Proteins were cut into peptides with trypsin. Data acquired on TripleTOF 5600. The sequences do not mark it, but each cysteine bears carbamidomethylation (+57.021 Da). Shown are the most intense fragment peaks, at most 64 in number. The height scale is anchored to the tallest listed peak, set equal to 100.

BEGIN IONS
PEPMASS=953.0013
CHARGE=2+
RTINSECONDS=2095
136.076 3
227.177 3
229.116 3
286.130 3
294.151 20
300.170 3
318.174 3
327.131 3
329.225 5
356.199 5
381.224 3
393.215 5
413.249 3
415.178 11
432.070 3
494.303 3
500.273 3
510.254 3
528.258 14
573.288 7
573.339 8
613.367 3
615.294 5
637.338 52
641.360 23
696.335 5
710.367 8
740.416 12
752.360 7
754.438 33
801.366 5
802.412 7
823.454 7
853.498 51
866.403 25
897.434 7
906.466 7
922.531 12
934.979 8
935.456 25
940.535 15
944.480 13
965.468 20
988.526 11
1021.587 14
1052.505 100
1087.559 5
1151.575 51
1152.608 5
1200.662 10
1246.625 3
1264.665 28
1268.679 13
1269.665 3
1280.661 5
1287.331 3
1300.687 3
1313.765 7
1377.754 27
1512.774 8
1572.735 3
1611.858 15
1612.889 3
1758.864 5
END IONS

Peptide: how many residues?
The peptide has 17 residues.

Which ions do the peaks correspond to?
227.177 is internal IL | 229.116 is internal VE | 294.151 is y2 | 327.131 is internal NDP | 393.215 is y3 | 415.178 is b4 | 500.273 is a5 | 510.254 is b5-H2O | 528.258 is b5 | 573.339 is y5-CH4SO | 637.338 is y5 | 641.360 is b6 | 752.360 is y6 | 754.438 is b7 | 802.412 is y7-CH4SO | 853.498 is b8 | 866.403 is y7 | 922.531 is b9-H2O | 940.535 is b9 | 944.480 is precursor-NH3++ | 965.468 is y8 | 1021.587 is b10-H2O | 1052.505 is y9 | 1151.575 is y10 | 1200.662 is y11-CH4SO | 1246.625 is y11-H2O | 1264.665 is y11 | 1268.679 is b12 | 1377.754 is y12 | 1512.774 is b14 | 1611.858 is b15 | 1758.864 is b16

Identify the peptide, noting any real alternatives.
GVEEILLVSVNDPFVM(+15.99)K [near certain, 99%]

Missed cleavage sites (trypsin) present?
No.